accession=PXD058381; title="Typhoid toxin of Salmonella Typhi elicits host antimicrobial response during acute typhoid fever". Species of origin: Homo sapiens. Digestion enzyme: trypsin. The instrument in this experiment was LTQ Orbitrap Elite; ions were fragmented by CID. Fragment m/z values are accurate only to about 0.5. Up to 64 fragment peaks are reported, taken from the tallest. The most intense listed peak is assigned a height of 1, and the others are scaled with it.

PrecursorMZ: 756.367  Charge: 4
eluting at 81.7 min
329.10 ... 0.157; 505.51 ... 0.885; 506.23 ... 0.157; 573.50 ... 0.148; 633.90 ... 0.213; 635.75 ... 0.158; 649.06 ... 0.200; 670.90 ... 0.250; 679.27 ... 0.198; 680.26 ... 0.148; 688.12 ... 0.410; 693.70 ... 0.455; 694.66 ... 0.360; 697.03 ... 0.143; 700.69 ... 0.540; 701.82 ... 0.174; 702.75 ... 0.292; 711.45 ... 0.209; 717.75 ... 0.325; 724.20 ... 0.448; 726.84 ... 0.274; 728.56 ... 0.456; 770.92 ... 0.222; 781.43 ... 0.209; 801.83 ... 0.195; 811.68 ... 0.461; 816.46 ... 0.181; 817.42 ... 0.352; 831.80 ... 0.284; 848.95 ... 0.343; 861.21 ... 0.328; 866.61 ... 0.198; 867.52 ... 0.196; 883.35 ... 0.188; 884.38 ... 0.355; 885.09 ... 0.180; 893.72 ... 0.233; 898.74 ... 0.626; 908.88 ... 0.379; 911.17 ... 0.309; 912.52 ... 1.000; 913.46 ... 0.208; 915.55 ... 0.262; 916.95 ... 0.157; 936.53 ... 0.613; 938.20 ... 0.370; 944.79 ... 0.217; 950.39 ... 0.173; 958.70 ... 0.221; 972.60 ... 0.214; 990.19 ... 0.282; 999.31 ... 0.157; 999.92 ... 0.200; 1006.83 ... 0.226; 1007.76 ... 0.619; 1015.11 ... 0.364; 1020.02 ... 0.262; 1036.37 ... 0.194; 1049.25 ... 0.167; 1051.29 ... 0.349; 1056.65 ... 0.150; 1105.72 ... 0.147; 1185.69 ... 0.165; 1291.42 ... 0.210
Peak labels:
ion	m/z
y3	329.10
y5	573.50
y8	912.52
y9++	505.51
y12++	670.90
y16++	884.38
y26+++	936.53
b8	816.46
b19++	1007.76
b23+++	817.42
b24++	1291.42
b24+++	861.21
b27+++	950.39
y8 iso1	913.46
First choice: [+27.9949]-GMADQDGLKPTIDKPSEDSPPLEMLGPR (25%)